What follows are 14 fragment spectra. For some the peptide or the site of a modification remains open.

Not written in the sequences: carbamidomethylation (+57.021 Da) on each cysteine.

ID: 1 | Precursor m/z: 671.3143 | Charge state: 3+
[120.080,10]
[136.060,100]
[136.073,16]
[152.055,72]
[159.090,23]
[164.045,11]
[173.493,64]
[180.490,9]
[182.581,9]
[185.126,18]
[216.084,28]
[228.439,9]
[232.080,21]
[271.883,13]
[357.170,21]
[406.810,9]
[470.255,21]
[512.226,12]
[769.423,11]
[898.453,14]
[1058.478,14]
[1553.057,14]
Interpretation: unidentified

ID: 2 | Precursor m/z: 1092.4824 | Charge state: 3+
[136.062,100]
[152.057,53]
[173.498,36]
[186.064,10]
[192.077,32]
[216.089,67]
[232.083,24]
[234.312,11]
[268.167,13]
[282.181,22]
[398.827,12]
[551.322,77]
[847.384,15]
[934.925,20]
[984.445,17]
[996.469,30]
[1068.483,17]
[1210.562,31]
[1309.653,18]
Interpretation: none found

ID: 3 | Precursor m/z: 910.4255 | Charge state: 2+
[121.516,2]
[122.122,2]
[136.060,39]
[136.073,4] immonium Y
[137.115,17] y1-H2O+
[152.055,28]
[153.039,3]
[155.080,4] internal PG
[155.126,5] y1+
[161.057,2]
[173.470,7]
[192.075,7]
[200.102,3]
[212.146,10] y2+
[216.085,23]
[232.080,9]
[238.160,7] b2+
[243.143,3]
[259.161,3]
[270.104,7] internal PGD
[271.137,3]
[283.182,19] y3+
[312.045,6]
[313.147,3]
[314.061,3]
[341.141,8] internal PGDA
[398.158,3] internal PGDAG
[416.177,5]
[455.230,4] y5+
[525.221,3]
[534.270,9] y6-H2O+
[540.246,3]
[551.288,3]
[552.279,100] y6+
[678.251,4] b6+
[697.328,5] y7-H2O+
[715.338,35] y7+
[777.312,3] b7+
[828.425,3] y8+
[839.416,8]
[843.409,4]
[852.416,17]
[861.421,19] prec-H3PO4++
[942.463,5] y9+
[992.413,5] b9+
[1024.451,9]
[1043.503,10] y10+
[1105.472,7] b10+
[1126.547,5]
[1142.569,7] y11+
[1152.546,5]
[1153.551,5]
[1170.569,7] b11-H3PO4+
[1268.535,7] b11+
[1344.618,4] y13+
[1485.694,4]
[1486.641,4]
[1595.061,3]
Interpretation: K[+8.0142]TS[+79.9663]ASDVTNIYPGDAGK[+8.0142] (confidence 80%); else K[+8.0142]TSAS[+79.9663]DVTNIYPGDAGK[+8.0142] (confidence 10%); else K[+8.0142]T[+79.9663]SASDVTNIYPGDAGK[+8.0142] (confidence 5%)

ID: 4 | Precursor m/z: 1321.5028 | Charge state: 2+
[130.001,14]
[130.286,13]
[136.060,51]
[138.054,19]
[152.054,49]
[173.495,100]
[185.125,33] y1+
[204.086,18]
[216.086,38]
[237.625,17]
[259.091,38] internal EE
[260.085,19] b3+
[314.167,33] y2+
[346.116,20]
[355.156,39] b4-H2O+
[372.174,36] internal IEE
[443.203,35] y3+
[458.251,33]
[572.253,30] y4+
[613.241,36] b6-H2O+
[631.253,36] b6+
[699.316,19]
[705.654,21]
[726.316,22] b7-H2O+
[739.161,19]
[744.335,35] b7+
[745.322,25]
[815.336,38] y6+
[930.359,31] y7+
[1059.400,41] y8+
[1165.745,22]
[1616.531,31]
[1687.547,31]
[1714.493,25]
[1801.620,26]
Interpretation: GDSIEEILADS[+79.9663]EDEEDNEEEER[+10.0083] (confidence 99%)

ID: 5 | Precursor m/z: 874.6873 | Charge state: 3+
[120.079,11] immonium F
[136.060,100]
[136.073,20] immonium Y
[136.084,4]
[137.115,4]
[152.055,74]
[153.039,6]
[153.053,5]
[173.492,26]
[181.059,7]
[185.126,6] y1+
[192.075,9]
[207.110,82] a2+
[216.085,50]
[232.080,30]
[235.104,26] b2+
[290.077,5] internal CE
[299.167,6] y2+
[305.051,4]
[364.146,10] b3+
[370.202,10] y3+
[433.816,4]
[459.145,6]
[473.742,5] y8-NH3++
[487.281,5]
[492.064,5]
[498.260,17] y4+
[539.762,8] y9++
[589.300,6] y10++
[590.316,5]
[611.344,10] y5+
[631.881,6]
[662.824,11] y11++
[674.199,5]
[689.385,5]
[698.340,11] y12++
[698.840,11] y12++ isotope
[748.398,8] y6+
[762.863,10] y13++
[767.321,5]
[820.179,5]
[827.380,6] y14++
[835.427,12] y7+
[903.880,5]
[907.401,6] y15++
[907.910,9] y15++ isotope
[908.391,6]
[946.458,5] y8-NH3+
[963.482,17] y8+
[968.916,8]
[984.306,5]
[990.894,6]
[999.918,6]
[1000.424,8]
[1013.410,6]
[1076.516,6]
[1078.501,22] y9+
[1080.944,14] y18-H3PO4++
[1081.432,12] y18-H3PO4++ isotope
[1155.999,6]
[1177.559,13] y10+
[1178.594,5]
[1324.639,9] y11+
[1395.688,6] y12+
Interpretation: SFEYS[+79.9663]DCEEAFVDQSHLQANR[+10.0083] (confidence 98%)

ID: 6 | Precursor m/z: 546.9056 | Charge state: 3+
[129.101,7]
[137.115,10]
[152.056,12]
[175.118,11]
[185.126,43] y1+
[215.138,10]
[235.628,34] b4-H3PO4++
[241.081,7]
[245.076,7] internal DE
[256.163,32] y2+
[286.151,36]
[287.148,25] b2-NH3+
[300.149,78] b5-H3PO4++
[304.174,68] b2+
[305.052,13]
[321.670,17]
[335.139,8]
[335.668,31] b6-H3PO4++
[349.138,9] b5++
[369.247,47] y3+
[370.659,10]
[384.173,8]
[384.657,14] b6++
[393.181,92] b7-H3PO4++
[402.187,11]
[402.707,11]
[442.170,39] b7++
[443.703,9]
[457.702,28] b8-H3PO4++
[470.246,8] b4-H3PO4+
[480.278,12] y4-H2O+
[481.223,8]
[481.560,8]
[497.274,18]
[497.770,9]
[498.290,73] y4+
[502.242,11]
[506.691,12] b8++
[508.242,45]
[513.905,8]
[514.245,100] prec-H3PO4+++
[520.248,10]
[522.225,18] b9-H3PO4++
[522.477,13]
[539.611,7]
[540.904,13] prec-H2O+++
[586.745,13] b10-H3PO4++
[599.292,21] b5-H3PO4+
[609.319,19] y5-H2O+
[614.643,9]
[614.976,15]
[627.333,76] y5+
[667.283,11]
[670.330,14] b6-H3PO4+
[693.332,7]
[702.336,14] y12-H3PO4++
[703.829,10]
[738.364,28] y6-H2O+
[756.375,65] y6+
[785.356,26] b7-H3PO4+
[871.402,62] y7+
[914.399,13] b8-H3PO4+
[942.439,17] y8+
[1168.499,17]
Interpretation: HR[+10.0083]PS[+79.9663]EADEEELAR[+10.0083] (confidence 99%)

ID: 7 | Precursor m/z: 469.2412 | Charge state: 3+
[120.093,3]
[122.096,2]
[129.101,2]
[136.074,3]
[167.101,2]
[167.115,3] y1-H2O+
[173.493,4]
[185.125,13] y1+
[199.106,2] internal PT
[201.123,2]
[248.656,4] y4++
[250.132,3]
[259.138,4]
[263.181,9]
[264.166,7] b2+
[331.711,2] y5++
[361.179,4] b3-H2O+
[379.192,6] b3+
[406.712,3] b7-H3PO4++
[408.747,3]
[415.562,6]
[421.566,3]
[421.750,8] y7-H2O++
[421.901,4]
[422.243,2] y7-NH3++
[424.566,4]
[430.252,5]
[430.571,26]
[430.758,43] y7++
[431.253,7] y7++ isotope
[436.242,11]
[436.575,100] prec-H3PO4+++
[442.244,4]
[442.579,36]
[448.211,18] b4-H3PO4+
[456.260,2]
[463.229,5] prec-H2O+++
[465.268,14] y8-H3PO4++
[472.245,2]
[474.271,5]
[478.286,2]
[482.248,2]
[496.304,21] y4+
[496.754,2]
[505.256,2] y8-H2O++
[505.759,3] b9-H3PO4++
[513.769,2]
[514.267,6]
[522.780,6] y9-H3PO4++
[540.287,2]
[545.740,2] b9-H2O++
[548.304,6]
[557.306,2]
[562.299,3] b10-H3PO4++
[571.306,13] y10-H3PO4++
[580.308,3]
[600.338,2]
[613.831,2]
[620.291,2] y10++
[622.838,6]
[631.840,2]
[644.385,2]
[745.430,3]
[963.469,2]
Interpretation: R[+10.0083]PDS[+79.9663]PTR[+10.0083]PTLR[+10.0083] (confidence 98%)

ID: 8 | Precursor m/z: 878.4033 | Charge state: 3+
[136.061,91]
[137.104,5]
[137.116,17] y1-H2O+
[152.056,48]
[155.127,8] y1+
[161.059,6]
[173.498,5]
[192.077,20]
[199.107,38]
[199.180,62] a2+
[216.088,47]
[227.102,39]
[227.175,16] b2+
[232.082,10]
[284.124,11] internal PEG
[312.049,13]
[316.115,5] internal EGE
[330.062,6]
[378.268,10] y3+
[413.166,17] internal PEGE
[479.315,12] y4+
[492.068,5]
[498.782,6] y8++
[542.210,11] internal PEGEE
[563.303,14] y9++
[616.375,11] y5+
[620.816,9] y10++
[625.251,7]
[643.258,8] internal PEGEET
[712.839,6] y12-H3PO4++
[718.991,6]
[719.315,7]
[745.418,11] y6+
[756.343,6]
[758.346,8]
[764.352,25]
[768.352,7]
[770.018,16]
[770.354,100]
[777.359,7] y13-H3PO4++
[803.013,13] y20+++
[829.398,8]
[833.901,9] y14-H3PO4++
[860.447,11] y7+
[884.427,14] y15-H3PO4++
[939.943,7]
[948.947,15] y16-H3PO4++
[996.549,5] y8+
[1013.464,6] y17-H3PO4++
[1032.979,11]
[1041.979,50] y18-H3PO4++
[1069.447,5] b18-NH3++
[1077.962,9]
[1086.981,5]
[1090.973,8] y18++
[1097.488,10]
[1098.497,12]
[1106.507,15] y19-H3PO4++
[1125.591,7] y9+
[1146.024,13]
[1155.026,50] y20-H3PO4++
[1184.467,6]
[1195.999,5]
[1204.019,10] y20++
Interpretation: LLPEGEETLES[+79.9663]DDEK[+8.0142]DEHTSK[+8.0142]K[+8.0142] (confidence 99%)

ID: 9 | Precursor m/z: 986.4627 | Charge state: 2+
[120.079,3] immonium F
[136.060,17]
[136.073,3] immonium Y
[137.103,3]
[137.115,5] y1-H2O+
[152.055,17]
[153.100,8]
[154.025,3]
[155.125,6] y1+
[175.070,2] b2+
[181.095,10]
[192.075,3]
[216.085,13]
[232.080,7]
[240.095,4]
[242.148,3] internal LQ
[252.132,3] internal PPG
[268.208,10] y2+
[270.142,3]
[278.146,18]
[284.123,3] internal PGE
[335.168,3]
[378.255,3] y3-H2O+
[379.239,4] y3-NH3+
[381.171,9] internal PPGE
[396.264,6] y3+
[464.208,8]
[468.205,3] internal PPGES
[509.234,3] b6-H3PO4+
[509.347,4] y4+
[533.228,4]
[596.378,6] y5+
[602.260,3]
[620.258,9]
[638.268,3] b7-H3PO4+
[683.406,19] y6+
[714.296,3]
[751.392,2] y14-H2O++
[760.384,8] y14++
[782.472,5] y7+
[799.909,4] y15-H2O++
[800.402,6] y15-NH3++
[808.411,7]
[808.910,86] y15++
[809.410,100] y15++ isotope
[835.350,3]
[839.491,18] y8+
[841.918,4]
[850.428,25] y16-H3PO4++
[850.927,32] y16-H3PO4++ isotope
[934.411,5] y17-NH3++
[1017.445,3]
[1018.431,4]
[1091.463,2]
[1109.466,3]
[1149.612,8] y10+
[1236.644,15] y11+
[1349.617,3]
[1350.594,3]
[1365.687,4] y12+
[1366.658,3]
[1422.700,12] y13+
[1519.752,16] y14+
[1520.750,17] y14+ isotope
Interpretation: SST[+79.9663]PPGESYFGVSSLQLK[+8.0142] (confidence 95%)

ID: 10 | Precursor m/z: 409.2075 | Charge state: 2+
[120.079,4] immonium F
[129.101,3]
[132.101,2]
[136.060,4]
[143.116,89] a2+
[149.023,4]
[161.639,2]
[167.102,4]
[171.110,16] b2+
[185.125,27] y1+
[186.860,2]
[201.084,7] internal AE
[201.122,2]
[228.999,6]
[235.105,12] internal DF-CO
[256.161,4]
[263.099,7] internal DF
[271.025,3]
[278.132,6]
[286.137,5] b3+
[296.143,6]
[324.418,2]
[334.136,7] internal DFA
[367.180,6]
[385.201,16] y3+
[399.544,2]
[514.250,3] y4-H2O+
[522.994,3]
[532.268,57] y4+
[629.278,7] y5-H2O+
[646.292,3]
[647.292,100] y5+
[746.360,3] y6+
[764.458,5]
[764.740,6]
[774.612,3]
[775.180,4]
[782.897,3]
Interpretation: AVDFAER[+10.0083] (confidence 99%)

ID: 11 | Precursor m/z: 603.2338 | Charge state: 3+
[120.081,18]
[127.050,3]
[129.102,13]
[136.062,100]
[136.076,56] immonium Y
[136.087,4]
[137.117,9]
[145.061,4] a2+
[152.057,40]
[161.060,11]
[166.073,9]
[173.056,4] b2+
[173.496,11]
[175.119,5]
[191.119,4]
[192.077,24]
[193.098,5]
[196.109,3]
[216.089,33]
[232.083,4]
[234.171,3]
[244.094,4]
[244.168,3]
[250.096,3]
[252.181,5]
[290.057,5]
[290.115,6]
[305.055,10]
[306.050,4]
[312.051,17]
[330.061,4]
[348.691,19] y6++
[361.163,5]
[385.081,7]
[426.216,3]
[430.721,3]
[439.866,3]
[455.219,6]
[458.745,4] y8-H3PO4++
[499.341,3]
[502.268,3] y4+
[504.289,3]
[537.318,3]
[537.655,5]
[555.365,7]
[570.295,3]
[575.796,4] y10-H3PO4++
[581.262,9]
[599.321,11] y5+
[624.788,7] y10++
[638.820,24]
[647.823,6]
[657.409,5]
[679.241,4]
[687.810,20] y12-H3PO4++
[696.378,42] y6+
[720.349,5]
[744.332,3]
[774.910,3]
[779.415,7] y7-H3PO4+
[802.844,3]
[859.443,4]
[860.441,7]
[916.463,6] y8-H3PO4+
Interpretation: DGYGS[+79.9663]PHHT[+79.9663]PPYGPR[+10.0083] (confidence 98%)

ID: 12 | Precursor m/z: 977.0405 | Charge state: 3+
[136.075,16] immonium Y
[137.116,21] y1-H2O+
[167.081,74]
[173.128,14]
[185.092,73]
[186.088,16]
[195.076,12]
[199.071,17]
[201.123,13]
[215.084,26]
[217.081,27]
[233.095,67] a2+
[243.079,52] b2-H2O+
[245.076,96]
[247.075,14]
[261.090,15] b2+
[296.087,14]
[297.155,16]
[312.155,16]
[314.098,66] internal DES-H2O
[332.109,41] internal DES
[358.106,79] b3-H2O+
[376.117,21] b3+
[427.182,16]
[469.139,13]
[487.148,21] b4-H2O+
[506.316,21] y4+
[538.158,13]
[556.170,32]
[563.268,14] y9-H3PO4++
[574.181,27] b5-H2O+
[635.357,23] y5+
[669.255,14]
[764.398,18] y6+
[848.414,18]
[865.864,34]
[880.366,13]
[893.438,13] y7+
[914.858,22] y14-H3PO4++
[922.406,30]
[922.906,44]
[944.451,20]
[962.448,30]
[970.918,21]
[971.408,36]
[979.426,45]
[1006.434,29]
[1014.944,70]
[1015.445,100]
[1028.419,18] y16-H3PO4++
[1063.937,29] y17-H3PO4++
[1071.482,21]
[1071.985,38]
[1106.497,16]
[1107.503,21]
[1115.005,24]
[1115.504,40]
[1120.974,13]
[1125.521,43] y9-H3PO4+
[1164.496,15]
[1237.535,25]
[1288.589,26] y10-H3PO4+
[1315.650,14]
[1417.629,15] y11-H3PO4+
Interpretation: EMDESLANLS[+79.9663]EDEYYS[+79.9663]EEER[+10.0083]NAK[+8.0142] (confidence 99%)

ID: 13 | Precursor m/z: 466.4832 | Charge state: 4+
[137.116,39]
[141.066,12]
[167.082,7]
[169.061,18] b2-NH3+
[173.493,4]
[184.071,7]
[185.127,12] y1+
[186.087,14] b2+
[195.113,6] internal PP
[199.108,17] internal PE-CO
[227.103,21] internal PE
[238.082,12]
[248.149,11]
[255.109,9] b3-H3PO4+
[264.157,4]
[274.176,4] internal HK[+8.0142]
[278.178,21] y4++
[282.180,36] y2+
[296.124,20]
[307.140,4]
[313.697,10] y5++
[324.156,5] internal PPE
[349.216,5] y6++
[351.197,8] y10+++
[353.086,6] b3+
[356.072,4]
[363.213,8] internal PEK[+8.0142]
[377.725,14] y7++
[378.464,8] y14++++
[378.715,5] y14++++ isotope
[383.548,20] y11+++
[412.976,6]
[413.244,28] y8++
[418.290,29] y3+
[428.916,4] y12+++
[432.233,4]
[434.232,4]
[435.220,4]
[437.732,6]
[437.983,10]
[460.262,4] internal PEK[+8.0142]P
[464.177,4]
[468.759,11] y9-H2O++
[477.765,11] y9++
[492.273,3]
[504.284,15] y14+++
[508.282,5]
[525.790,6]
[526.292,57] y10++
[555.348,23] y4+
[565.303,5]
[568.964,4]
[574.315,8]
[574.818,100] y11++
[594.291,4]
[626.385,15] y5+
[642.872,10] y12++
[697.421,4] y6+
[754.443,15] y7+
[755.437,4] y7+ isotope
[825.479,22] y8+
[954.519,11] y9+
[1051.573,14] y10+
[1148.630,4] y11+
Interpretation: ANS[+79.9663]PEK[+8.0142]PPEAGAAHK[+8.0142]PR[+10.0083] (confidence 99%)

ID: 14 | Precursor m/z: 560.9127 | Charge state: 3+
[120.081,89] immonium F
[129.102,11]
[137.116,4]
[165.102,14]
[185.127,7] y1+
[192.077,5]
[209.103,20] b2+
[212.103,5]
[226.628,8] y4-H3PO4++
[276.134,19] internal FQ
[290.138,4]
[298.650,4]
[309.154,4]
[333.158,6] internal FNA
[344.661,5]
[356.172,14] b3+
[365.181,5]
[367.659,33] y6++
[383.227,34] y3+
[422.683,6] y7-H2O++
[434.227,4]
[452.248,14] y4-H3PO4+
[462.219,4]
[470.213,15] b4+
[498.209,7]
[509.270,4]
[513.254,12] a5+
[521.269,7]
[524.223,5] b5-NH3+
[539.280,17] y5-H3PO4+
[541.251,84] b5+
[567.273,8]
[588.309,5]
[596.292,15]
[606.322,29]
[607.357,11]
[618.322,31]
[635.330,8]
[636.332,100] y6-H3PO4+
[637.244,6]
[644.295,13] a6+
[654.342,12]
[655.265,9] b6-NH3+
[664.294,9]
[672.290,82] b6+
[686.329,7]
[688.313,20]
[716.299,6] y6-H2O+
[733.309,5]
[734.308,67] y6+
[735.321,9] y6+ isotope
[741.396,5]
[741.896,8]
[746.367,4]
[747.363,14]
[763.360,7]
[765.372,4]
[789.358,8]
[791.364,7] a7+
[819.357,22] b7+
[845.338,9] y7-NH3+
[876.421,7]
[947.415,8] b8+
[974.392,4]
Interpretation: AHFNAMFQPSS[+79.9663]PTR[+10.0083] (confidence 98%)

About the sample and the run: Sample: Homo sapiens. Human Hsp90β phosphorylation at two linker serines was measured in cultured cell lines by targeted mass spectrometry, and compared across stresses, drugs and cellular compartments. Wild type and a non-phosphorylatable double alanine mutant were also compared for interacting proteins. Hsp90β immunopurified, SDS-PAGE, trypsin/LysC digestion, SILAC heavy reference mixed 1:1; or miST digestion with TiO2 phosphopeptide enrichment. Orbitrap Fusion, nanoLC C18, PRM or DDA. For these measurements the instrument was Orbitrap Fusion.